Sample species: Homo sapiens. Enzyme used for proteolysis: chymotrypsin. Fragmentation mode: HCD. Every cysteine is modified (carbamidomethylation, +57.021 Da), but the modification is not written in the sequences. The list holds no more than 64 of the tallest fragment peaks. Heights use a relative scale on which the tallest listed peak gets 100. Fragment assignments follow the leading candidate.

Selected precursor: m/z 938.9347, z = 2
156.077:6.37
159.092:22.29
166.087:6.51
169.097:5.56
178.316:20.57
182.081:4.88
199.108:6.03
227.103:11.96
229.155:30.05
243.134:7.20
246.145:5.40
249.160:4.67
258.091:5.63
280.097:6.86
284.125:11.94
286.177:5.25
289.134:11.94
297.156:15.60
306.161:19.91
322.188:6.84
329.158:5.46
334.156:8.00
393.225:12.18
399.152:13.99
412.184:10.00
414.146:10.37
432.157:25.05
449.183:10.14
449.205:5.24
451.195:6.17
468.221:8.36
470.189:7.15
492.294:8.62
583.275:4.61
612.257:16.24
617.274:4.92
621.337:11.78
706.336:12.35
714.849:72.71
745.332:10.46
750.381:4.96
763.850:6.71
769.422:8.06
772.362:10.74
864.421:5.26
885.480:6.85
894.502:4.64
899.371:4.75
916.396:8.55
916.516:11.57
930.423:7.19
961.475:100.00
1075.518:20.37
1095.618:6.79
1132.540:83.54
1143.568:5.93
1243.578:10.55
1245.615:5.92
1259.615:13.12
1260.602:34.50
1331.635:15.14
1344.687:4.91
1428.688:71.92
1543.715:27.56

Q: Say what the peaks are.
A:
166.087	y(1)
322.188	y(2)
393.225	y(3)
492.294	y(4)
621.337	y(5)
750.381	y(6)
864.421	y(7)
961.475	y(8)
1075.518	y(9)
1132.540	y(10)
1260.602	y(11)
1331.635	y(12)
1428.688	y(13)
714.849	y(13)(2+)
1543.715	y(14)
772.362	y(14)(2+)
334.156	b(2)
449.183	b(3)
617.274	b(5)
745.332	b(6)
916.396	b(8)
1243.578	y(11)-17
706.336	y(13)-17(2+)
763.850	y(14)-17(2+)
899.371	b(8)-17
306.161	a(2)
930.423	precursor-17(2+)
169.097	PA internal
284.125	DPA internal
297.156	PAQ internal
412.184	DPAQ internal
468.221	PAQGN internal
470.189	PNEE internal
159.092	imm W

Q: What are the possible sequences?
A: WFDPAQGNPNEEVARF, almost certain

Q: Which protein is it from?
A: Folate receptor alpha (FOLR1, P15328), residues 213 to 228.

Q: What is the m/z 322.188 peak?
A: m/z 322.188, ion y(2), the last 2 residues (RF), charge 1+.

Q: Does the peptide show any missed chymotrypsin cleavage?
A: Missed sites: 2, after W1 and F2.

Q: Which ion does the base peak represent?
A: The signal at m/z 961.475 is annotated y(8): the last 8 residues (PNEEVARF), charge 1+.